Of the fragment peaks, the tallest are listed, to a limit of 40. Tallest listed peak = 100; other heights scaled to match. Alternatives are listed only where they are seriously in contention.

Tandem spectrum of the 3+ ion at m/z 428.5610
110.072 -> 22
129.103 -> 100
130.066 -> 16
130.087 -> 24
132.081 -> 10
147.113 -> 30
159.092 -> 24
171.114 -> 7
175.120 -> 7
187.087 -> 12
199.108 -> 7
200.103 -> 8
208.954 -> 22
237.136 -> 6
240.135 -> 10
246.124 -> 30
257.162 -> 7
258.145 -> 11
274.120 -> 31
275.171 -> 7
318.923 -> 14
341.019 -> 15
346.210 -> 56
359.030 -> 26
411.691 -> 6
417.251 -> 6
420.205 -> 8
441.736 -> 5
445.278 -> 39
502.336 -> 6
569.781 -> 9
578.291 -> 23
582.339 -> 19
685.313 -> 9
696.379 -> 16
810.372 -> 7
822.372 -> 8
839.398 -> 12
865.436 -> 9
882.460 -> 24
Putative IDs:
1. KSWWNHVAQK, probability 99%
PTMs: none | Monoisotopic mass: 1282.6571 Da | Precursor error: +3.2 ppm | Matched intensity: 79% | From protein: Fatty acid desaturase 3 (FADS3, Q9Y5Q0) | Position in protein: 192-201 | Protein's organism: Homo sapiens | Residues whose order the peaks leave open: S2-W3
Assigned peaks:
* 110.072 = imm(H)
* 129.103 = y1-H2O
* 130.087 = y1-NH3
* 147.113 = y1
* 159.092 = imm(W)
* 171.114 = VA internal
* 199.108 = b2-NH3
* 200.103 = AQ internal
* 237.136 = HV internal
* 246.124 = SW-CO internal
* 257.162 = y2-H2O
* 258.145 = y2-NH3
* 274.120 = SW internal
* 275.171 = y2
* 346.210 = y3
* 411.691 = b6-NH3++
* 420.205 = b6++
* 441.736 = y7++
* 445.278 = y4
* 569.781 = y9-NH3++
* 578.291 = y9++
* 582.339 = y5
* 685.313 = b5-NH3
* 696.379 = y6
* 822.372 = b6-NH3
* 839.398 = b6
* 865.436 = y7-NH3
* 882.460 = y7

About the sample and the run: In terms of species, the sample is from Homo sapiens. The sample was digested using trypsin. Precursor fragmentation: HCD.